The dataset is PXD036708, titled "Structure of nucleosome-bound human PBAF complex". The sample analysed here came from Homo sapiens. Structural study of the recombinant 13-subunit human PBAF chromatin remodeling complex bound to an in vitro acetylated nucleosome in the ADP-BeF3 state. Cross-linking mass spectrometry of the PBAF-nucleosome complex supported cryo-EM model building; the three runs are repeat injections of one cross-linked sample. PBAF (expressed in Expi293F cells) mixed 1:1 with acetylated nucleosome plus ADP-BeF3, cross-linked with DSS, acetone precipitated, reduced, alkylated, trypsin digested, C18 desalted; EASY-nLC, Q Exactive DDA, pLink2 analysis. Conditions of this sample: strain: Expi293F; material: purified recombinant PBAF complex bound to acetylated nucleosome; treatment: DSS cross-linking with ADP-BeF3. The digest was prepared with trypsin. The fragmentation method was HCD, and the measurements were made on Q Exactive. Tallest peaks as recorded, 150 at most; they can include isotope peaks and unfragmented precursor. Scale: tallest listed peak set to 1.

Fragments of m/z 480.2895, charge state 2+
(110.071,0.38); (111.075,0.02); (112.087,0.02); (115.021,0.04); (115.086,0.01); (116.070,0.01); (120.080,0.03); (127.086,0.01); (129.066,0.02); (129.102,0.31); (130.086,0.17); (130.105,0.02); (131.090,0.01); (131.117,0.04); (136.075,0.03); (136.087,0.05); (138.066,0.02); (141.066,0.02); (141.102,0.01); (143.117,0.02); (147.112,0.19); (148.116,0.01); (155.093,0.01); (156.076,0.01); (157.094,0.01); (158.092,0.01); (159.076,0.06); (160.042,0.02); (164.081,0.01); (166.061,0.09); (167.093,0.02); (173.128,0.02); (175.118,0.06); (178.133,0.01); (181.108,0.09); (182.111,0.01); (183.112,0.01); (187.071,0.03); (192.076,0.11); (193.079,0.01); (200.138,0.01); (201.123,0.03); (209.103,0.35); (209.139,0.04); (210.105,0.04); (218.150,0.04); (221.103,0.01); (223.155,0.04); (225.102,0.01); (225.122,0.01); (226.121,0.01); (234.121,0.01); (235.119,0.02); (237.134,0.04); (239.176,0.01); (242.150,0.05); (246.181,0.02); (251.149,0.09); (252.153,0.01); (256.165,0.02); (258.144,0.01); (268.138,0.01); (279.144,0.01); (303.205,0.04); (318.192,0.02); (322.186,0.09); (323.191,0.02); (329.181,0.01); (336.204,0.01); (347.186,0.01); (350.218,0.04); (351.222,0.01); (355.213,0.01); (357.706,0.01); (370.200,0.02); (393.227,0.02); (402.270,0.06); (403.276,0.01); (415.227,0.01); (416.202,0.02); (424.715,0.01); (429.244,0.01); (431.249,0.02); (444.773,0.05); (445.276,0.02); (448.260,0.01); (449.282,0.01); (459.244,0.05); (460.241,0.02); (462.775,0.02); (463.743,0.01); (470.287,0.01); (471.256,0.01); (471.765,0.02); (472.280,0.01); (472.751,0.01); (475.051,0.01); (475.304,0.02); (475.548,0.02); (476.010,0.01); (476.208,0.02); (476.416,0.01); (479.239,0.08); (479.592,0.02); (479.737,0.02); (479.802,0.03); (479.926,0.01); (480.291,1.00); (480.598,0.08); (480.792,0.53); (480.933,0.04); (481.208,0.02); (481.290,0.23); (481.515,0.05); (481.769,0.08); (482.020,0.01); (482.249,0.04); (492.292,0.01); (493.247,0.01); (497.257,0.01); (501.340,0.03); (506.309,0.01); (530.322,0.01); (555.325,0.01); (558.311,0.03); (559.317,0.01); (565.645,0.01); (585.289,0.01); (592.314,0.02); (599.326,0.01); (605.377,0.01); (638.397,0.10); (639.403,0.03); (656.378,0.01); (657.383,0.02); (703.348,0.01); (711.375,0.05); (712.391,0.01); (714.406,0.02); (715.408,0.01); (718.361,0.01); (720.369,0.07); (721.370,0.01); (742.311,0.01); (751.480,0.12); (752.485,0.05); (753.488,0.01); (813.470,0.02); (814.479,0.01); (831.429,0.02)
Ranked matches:
#1 AHIHVVGVK | confident
Modified residues: none
Chemical formula: C44H74N14O10
Calculated mass: 958.5712 Da
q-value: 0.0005
From protein: AT-rich interactive domain-containing protein 2 (ARID2, Q68CP9)
Position in protein: 592-600
Taxon: Homo sapiens
Observed mass: 958.564 Da
Specificity: one end was not made by the enzyme
Residues the ladder does not order: none
Peak assignments: [(147.112, "y1"), (246.181, "y2"), (303.205, "y3"), (402.270, "y4"), (501.340, "y5"), (638.397, "y6"), (751.480, "y7"), (444.773, "y8++"), (209.103, "b2"), (322.186, "b3"), (459.244, "b4"), (558.311, "b5"), (657.383, "b6"), (714.406, "b7"), (357.706, "b7++"), (813.470, "b8"), (129.102, "y1-H2O"), (130.086, "y1-NH3"), (181.108, "a2"), (431.249, "a4"), (530.322, "a5"), (480.291, "precursor++"), (209.139, "int(HV-CO)"), (223.155, "int(HI-CO)"), (237.134, "int(HV)"), (251.149, "int(HI)"), (256.165, "int(VVG)"), (336.204, "int(HVV)"), (350.218, "int(IHV)"), (393.227, "int(HVVG)"), (110.071, "H immonium"), (111.075, "H immonium M+1"), (130.105, "y1-H2O M+1"), (131.090, "y1-NH3 M+1"), (148.116, "y1 M+1"), (182.111, "a2 M+1"), (210.105, "b2 M+1"), (252.153, "int(HI) M+1"), (323.191, "b3 M+1"), (351.222, "int(IHV) M+1"), (403.276, "y4 M+1"), (445.276, "y8++ M+1"), (480.792, "precursor++ M+1"), (481.290, "precursor++ M+2"), (559.317, "b5 M+1"), (639.403, "y6 M+1"), (715.408, "b7 M+1"), (752.485, "y7 M+1"), (753.488, "y7 M+2"), (814.479, "b8 M+1")]